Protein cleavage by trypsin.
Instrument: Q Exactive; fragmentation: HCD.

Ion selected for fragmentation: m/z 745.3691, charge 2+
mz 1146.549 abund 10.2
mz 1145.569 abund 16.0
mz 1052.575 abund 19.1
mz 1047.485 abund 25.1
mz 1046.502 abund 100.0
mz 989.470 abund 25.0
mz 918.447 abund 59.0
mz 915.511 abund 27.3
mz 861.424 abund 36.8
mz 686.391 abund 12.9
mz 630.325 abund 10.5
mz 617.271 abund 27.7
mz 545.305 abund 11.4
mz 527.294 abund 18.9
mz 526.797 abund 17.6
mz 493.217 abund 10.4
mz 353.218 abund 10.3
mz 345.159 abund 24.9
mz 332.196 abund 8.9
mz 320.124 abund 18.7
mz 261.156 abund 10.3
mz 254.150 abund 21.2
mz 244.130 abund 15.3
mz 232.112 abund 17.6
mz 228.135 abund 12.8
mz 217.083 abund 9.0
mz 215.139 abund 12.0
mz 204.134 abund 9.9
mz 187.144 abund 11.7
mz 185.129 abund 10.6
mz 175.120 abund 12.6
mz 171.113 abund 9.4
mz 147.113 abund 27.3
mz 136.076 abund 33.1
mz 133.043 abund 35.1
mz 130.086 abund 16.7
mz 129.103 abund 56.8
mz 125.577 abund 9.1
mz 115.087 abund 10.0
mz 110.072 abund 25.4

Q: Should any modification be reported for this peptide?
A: Yes. Modification entry: carbamidomethylation on C3 and carbamidomethylation on C13.

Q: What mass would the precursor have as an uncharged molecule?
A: 1488.724 Da; that is (m/z − 1.00728) times 2.

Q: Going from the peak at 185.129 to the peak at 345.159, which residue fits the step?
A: The gap comes to 160.030. The residue that fits is cysteine (C) with carbamidomethylation, residue mass 160.031.

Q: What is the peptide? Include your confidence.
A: IAC[Carbamidomethyl]VGAGPASLSC[Carbamidomethyl]AR
Probability: 99%
Lower-ranked matches: n/a

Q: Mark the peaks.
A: y11 1046.502, y9 918.447, y8 861.424, imm C(cam) 133.043, y10 989.470, b3 345.159, y12 1145.569, VGA internal 228.135, y1 175.120, b2 185.129, y4 493.217

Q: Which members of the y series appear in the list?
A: y1, y4, y8, y9, y10, y11 and y12.

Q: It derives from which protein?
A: dihydrouracil dehydrogenase (NAD(+)) (ANACAC_02953, B0MHJ1, Anaerostipes caccae), residues 130 to 144.

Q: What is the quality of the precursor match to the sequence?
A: The m/z should be 745.3661 in theory, so the error is +4.0 ppm.

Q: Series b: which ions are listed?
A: b2 and b3.